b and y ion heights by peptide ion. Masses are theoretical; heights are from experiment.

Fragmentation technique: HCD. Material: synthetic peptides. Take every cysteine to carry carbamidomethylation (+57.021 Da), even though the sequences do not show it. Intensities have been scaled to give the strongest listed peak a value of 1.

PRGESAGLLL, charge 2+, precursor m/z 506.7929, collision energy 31
132.102 | 0.094 <y(1)>
245.186 | 0.182 <y(2)>
254.161 | 0.011 <b(2)>
328.162 | 0.040 <b(7)^2>
384.704 | 0.035 <b(8)^2>
440.225 | 0.020 <b(4)>
441.246 | 0.011 <b(9)^2>
527.257 | 0.014 <b(5)>
598.294 | 0.020 <b(6)>
655.316 | 0.505 <b(7)>
768.400 | 1.000 <b(8)>
881.484 | 0.161 <b(9)>

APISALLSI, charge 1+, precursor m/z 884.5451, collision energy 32
132.102 | 0.009 <y(1)>
169.097 | 0.305 <b(2)>
219.134 | 0.103 <y(2)>
282.181 | 0.288 <b(3)>
332.218 | 0.046 <y(3)>
369.213 | 1.000 <b(4)>
440.250 | 0.941 <b(5)>
445.302 | 0.009 <y(4)>
553.334 | 0.999 <b(6)>
603.371 | 0.020 <y(6)>
666.419 | 0.181 <b(7)>
753.451 | 0.057 <b(8)>
813.508 | 0.011 <y(8)>

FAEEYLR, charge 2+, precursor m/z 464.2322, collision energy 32
175.119 | 0.246 <y(1)>
219.113 | 0.270 <b(2)>
288.203 | 0.089 <y(2)>
348.155 | 0.029 <b(3)>
451.266 | 0.264 <y(3)>
580.309 | 0.384 <y(4)>
709.352 | 1.000 <y(5)>
780.389 | 0.770 <y(6)>

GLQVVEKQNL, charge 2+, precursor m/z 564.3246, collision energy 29
132.102 | 0.074 <y(1)>
171.113 | 0.337 <b(2)>
246.145 | 0.120 <y(2)>
299.171 | 1.000 <b(3)>
365.708 | 0.040 <y(6)^2>
374.203 | 0.102 <y(3)>
377.727 | 0.006 <b(7)^2>
398.240 | 0.344 <b(4)>
415.243 | 0.003 <y(7)^2>
441.756 | 0.018 <b(8)^2>
479.272 | 0.082 <y(8)^2>
497.308 | 0.120 <b(5)>
498.777 | 0.037 <b(9)^2>
502.298 | 0.282 <y(4)>
535.814 | 0.006 <y(9)^2>
626.351 | 0.063 <b(6)>
631.341 | 0.431 <y(5)>
730.409 | 0.672 <y(6)>
754.446 | 0.020 <b(7)>
829.478 | 0.467 <y(7)>
882.504 | 0.138 <b(8)>
957.536 | 0.057 <y(8)>
996.547 | 0.051 <b(9)>

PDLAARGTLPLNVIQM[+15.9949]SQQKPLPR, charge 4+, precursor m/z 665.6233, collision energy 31
175.119 | 0.057 <y(1)>
213.087 | 0.620 <b(2)>
272.172 | 0.231 <y(2)>
312.677 | 0.023 <b(6)^2>
326.171 | 0.193 <b(3)>
385.256 | 0.029 <y(3)>
391.711 | 0.234 <b(8)^2>
397.208 | 0.048 <b(4)>
447.915 | 0.052 <y(11)^3>
448.253 | 0.461 <b(9)^2>
477.280 | 0.076 <y(8)^2>
482.309 | 0.740 <y(4)>
496.780 | 0.788 <b(10)^2>
518.952 | 0.021 <y(13)^3>
550.798 | 0.201 <y(9)^2>
553.322 | 0.202 <b(11)^2>
588.998 | 0.512 <y(15)^3>
610.343 | 0.425 <b(12)^2>
614.827 | 0.482 <y(10)^2>
626.693 | 0.025 <y(16)^3>
659.878 | 0.246 <b(13)^2>
660.375 | 0.161 <y(17)^3>
671.369 | 1.000 <y(11)^2>
720.903 | 0.246 <y(12)^2>
755.095 | 0.057 <y(20)^3>
777.925 | 0.644 <y(13)^2>
778.774 | 0.138 <y(21)^3>
780.449 | 0.059 <b(15)^2>
782.416 | 0.222 <b(8)>
816.469 | 0.253 <y(22)^3>
834.467 | 0.179 <y(14)^2>
854.811 | 0.281 <y(23)^3>
866.521 | 0.064 <y(7)>
882.993 | 0.246 <y(15)^2>
895.500 | 0.818 <b(9)>
953.553 | 0.125 <y(8)>
1100.588 | 0.091 <y(9)>
1105.636 | 0.090 <b(11)>
1219.679 | 0.102 <b(12)>
1228.647 | 0.065 <y(10)>
1318.748 | 0.029 <b(13)>
1341.731 | 0.038 <y(11)>

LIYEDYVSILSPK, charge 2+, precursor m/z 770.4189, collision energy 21
147.113 | 0.011 <y(1)>
227.175 | 0.693 <b(2)>
244.166 | 0.187 <y(2)>
331.198 | 0.512 <y(3)>
390.239 | 0.158 <b(3)>
444.282 | 0.097 <y(4)>
519.281 | 0.101 <b(4)>
557.366 | 0.061 <y(5)>
634.308 | 0.102 <b(5)>
644.398 | 0.334 <y(6)>
657.335 | 0.616 <y(11)^2>
713.877 | 0.052 <y(12)^2>
743.466 | 0.205 <y(7)>
797.372 | 0.079 <b(6)>
896.440 | 0.095 <b(7)>
906.529 | 0.161 <y(8)>
983.472 | 0.050 <b(8)>
1021.556 | 0.352 <y(9)>
1096.556 | 0.048 <b(9)>
1150.599 | 0.309 <y(10)>
1209.640 | 0.105 <b(10)>
1296.672 | 0.046 <b(11)>
1313.662 | 1.000 <y(11)>
1426.746 | 0.023 <y(12)>

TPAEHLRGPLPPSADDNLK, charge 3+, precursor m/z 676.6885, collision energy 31
147.113 | 0.308 <y(1)>
199.108 | 0.164 <b(2)>
260.197 | 0.081 <y(2)>
270.145 | 0.154 <b(3)>
374.240 | 0.128 <y(3)>
399.187 | 0.104 <b(4)>
430.211 | 0.146 <y(8)^2>
431.730 | 0.126 <b(8)^2>
478.738 | 1.000 <y(9)^2>
480.257 | 0.128 <b(9)^2>
489.267 | 0.135 <y(4)>
536.246 | 0.051 <b(5)>
536.799 | 0.535 <b(10)^2>
585.325 | 0.176 <b(11)^2>
604.294 | 0.052 <y(5)>
612.317 | 0.042 <y(12)^2>
649.330 | 0.094 <b(6)>
675.331 | 0.039 <y(6)>
690.367 | 0.056 <y(13)^2>
746.910 | 0.200 <y(14)^2>
762.363 | 0.196 <y(7)>
770.399 | 0.109 <b(15)^2>
815.439 | 0.371 <y(15)^2>
827.913 | 0.141 <b(16)^2>
859.416 | 0.601 <y(8)>
862.453 | 0.081 <b(8)>
879.960 | 0.288 <y(16)^2>
884.934 | 0.200 <b(17)^2>
915.479 | 0.397 <y(17)^2>
941.476 | 0.104 <b(18)^2>
956.468 | 0.492 <y(9)>
964.005 | 0.063 <y(18)^2>
1072.590 | 0.437 <b(10)>
1223.627 | 0.038 <y(12)>

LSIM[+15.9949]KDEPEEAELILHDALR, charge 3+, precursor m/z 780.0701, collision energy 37
175.119 | 0.274 <y(1)>
201.123 | 0.216 <b(2)>
288.203 | 0.044 <y(2)>
306.167 | 0.254 <y(5)^2>
314.207 | 0.052 <b(3)>
359.240 | 0.490 <y(3)>
362.709 | 0.132 <y(6)^2>
419.251 | 0.058 <y(7)^2>
461.243 | 0.065 <b(4)>
474.267 | 0.356 <y(4)>
475.793 | 0.065 <y(8)^2>
530.255 | 0.075 <b(9)^2>
540.314 | 0.026 <y(9)^2>
575.833 | 0.025 <y(10)^2>
594.776 | 0.110 <b(10)^2>
611.326 | 0.832 <y(5)>
630.295 | 0.083 <b(11)^2>
640.354 | 0.050 <y(11)^2>
694.816 | 0.050 <b(12)^2>
704.365 | 0.043 <b(6)>
724.410 | 1.000 <y(6)>
753.402 | 0.165 <y(13)^2>
817.923 | 0.034 <y(14)^2>
833.407 | 0.135 <b(7)>
837.494 | 0.617 <y(7)>
875.436 | 0.034 <y(15)^2>
930.460 | 0.014 <b(8)>
939.484 | 0.060 <y(16)^2>
950.578 | 0.291 <y(8)>
1059.503 | 0.044 <b(9)>
1079.621 | 0.199 <y(9)>
1150.658 | 0.168 <y(10)>
1188.545 | 0.040 <b(10)>
1259.582 | 0.013 <b(11)>
1279.700 | 0.088 <y(11)>
1388.625 | 0.033 <b(12)>
1408.743 | 0.034 <y(12)>
1501.709 | 0.017 <b(13)>
1505.796 | 0.117 <y(13)>
1634.838 | 0.017 <y(14)>

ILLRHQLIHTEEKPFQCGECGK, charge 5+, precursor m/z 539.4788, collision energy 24
147.113 | 0.043 <y(1)>
204.134 | 0.031 <y(2)>
227.175 | 0.207 <b(2)>
317.213 | 0.035 <b(5)^2>
364.165 | 0.031 <y(3)>
381.243 | 0.092 <b(6)^2>
437.785 | 0.025 <b(7)^2>
452.270 | 0.029 <b(11)^3>
523.894 | 0.097 <y(13)^3>
550.229 | 0.071 <y(5)>
562.856 | 0.096 <b(9)^2>
569.580 | 0.066 <y(14)^3>
605.771 | 0.032 <y(10)^2>
607.275 | 0.029 <y(15)^3>
633.419 | 0.030 <b(5)>
644.970 | 0.052 <y(16)^3>
670.292 | 0.069 <y(11)^2>
687.656 | 0.071 <y(17)^3>
710.260 | 0.088 <y(6)>
734.393 | 1.000 <b(18)^3>
785.337 | 0.080 <y(13)^2>
853.867 | 0.030 <y(14)^2>

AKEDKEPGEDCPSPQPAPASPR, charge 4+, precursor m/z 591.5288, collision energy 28
175.119 | 0.005 <y(1)>
180.106 | 0.002 <y(3)^2>
200.139 | 0.029 <b(2)>
264.150 | 0.207 <y(5)^2>
272.172 | 0.008 <y(2)>
299.669 | 0.005 <y(6)^2>
329.182 | 0.008 <b(3)>
348.195 | 0.183 <y(7)^2>
351.177 | 0.005 <b(6)^2>
359.204 | 0.016 <y(3)>
428.214 | 0.003 <b(8)^2>
430.241 | 0.030 <y(4)>
444.209 | 0.018 <b(4)>
460.751 | 0.079 <y(9)^2>
481.873 | 0.089 <b(13)^3>
492.735 | 0.006 <b(9)^2>
514.224 | 0.022 <b(14)^3>
527.294 | 1.000 <y(5)>
550.249 | 0.019 <b(10)^2>
556.911 | 0.066 <b(15)^3>
572.304 | 0.013 <b(5)>
589.261 | 0.053 <b(16)^3>
598.331 | 0.045 <y(6)>
612.940 | 0.024 <b(17)^3>
630.264 | 0.152 <b(11)^2>
678.790 | 0.019 <b(12)^2>
695.383 | 0.729 <y(7)>
701.346 | 0.037 <b(6)>
722.306 | 0.704 <b(13)^2>
770.833 | 0.054 <b(14)^2>
798.399 | 0.008 <b(7)>
823.442 | 0.010 <y(8)>
834.862 | 0.480 <b(15)^2>
918.907 | 0.024 <b(17)^2>
920.495 | 0.021 <y(9)>
984.463 | 0.007 <b(9)>
1099.490 | 0.011 <b(10)>
1259.521 | 0.009 <b(11)>
1443.606 | 0.005 <b(13)>

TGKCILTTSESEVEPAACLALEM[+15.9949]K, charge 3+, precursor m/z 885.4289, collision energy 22
147.113 | 0.058 <y(1)>
287.171 | 0.046 <b(3)>
294.148 | 0.080 <y(2)>
423.191 | 0.170 <y(3)>
447.202 | 0.052 <b(4)>
536.275 | 0.153 <y(4)>
560.280 | 1.000 <y(10)^2>
560.286 | 1.000 <b(5)>
607.312 | 0.120 <y(5)>
624.802 | 0.099 <y(11)^2>
654.311 | 0.269 <b(12)^2>
673.370 | 0.163 <b(6)>
703.845 | 0.326 <b(13)^2>
720.396 | 0.058 <y(6)>
768.367 | 0.621 <b(14)^2>
774.418 | 0.110 <b(7)>
852.411 | 0.071 <b(16)^2>
875.466 | 0.091 <b(8)>
880.427 | 0.422 <y(7)>
951.464 | 0.163 <y(8)>
1060.006 | 0.069 <b(20)^2>
1091.540 | 0.080 <b(10)>
1116.548 | 0.094 <b(21)^2>
1119.554 | 0.984 <y(10)>
1248.596 | 0.276 <y(11)>
1248.605 | 0.276 <y(22)^2>
1307.615 | 0.102 <b(12)>
1347.665 | 0.092 <y(12)>
1406.683 | 0.112 <b(13)>
1535.726 | 0.258 <b(14)>